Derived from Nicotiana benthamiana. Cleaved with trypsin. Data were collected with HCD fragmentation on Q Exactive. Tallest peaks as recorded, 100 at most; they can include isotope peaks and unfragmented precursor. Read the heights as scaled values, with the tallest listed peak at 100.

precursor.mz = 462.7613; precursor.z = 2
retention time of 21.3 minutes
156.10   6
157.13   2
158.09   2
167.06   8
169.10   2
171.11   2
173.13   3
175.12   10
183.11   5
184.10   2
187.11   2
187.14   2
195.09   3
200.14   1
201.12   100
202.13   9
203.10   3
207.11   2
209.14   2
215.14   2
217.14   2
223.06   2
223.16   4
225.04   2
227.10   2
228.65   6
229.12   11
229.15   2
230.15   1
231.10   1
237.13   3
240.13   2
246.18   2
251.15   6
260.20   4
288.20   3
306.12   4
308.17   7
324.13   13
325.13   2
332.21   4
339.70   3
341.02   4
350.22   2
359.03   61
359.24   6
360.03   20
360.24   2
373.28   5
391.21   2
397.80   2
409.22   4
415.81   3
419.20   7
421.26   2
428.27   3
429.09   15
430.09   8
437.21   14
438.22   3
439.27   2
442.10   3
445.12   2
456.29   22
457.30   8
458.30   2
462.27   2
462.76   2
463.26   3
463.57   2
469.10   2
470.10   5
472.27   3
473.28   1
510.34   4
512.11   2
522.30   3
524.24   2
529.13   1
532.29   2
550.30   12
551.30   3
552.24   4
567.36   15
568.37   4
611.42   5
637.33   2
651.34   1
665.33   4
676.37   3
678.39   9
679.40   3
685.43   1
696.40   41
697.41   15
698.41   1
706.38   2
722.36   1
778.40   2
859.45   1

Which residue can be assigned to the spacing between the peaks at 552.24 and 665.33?
The gap equals 113.09 and corresponds to leucine or isoleucine (L/I), which has a residue mass of 113.08.

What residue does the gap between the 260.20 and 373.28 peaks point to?
The spacing of 113.08 matches leucine or isoleucine (L/I), whose residue mass is 113.08.

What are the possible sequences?
#1 DIEGHLLK | very strong

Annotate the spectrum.
201.12 a2+, 202.13 a2+ iso1, 229.12 b2+, 260.20 y2+, 306.12 int. EGH-H2O, 308.17 int. GHL, 324.13 int. EGH, 325.13 int. EGH iso1, 339.70 y6-H2O++, 373.28 y3+, 437.21 int. IEGH, 438.22 int. IEGH iso1, 462.76 prec++, 510.34 y4+, 524.24 a5+, 552.24 b5+, 567.36 y5+, 568.37 y5+ iso1, 637.33 a6+, 665.33 b6+, 678.39 y6-H2O+, 679.40 y6-H2O+ iso1, 696.40 y6+, 697.41 y6+ iso1, 698.41 y6+ iso2, 778.40 b7+